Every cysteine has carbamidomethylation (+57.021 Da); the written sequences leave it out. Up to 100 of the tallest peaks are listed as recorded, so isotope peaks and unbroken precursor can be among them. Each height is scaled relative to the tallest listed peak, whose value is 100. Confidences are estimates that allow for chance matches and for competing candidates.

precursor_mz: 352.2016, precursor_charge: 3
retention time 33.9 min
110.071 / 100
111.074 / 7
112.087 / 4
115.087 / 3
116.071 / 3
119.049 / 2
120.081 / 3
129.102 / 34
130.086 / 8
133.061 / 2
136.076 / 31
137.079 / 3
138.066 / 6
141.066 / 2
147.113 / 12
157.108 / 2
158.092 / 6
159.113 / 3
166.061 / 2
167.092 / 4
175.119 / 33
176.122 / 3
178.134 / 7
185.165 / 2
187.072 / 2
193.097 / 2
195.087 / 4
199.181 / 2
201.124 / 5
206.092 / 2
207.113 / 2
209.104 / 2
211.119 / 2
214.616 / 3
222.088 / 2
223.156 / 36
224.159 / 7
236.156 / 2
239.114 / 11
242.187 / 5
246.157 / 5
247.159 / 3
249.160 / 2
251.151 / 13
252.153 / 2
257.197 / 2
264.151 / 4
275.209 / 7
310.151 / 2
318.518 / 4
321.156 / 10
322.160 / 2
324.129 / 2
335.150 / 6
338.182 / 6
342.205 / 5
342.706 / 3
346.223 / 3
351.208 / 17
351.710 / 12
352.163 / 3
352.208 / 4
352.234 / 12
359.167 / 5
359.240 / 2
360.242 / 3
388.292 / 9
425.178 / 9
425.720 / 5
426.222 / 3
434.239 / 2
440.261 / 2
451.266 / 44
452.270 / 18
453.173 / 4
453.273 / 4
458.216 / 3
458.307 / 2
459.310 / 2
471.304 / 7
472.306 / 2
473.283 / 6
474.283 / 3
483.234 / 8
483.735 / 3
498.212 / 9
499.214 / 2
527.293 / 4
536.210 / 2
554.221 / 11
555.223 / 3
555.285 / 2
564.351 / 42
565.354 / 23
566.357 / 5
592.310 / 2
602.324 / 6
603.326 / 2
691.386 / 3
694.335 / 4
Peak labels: {"110.07": "imm. H", "111.07": "imm. H M+1", "129.10": "y1-H2O", "130.09": "y1-NH3", "147.11": "y1", "211.12": "a2", "239.11": "b2", "257.20": "y2-H2O", "275.21": "y2", "310.15": "b3", "318.52": "y8^3", "324.13": "internal HAD", "388.29": "y3", "425.18": "b4", "453.17": "internal HADE", "536.21": "b5-H2O", "554.22": "b5", "555.22": "b5 M+1"}
What it could be:
#1 THADEILKK: 99%
Formula: C46H79N13O15
Monoisotopic mass: 1053.5819 Da
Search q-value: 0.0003
Observed mass: 1053.583 Da
Order not shown by the fragments: none

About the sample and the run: The peptides result from digestion with trypsin. Spectra from Orbitrap Exploris 480, fragmentation method HCD.